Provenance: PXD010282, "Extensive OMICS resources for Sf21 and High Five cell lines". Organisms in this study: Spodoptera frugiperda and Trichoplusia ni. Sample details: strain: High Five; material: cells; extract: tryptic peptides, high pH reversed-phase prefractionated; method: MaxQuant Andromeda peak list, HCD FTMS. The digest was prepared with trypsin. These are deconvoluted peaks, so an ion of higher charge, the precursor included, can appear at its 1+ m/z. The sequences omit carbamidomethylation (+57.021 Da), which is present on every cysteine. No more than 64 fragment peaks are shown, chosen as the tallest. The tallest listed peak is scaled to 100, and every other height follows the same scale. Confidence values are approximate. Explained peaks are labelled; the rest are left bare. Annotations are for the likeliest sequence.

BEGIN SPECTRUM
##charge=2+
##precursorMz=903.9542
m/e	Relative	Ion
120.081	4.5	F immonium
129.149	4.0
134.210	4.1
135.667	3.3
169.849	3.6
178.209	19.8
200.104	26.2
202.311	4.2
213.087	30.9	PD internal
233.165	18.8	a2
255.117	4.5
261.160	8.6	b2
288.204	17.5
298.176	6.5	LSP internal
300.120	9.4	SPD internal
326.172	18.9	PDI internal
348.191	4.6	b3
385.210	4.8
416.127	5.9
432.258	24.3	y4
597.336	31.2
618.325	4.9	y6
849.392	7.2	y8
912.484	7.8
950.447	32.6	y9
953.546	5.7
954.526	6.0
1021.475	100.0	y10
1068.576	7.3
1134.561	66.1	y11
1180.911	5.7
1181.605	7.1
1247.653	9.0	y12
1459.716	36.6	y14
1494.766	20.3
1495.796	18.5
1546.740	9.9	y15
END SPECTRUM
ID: FLSPDIIATCAADGTVR
Certainty: 99%
Other candidates: none found
Monoisotopic mass: 1805.8982 Da
Precursor mass error: -2.4 ppm
Bonds covered: 9 of 16
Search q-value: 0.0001
Protein match: WD and tetratricopeptide repeats protein 1 isoform X1 (LOC113500258, A0A7E5W7X1)
Position in protein: 104-120
Observed mass: 1805.894 Da
Order not fixed by the main ion series: F1-L2, P4-D5, C10-A11, A12-D13, G14-R17